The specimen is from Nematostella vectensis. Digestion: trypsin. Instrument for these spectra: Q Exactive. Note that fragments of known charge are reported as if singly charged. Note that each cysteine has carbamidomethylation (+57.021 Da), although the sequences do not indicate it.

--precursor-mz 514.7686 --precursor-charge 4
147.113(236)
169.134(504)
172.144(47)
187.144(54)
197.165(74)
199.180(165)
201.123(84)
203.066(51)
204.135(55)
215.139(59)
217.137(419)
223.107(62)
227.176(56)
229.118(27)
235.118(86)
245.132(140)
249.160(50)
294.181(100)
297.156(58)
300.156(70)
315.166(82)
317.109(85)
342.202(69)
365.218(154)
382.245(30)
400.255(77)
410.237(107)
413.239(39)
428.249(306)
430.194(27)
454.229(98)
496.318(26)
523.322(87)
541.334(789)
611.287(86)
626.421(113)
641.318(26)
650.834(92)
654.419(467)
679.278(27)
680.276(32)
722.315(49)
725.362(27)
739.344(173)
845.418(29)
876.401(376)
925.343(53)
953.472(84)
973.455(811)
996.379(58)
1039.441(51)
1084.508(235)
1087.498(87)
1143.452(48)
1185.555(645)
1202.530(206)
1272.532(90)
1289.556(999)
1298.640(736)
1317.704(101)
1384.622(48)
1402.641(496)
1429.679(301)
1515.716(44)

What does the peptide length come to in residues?
Number of residues: 18.

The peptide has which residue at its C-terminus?
Lysine, i.e. K.

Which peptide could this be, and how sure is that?
KADLLIISDNPHQMDAFK, probability 0.99

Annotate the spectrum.
147.11 y1; 294.18 y2; 365.22 y3; 611.29 y5; 739.34 y6; 876.40 y7; 973.46 y8; 1087.50 y9; 1202.53 y10; 1289.56 y11; 1402.64 y12; 1515.72 y13; 315.17 b3; 428.25 b4; 541.33 b5; 654.42 b6; 1317.70 b12; 722.32 y6-NH3; 430.19 y7-NH3++; 1272.53 y11-NH3; 1384.62 y12-H2O; 297.16 b3-H2O; 410.24 b4-H2O; 523.32 b5-H2O; 172.14 a2; 400.26 a4; 626.42 a6; 199.18 internal LL-CO; 201.12 internal IS; 203.07 internal SD; 227.18 internal LL; 229.12 internal DL; 235.12 internal PH; 300.16 internal ADL; 317.11 internal SDN; 342.20 internal DLL; 413.24 internal ADLL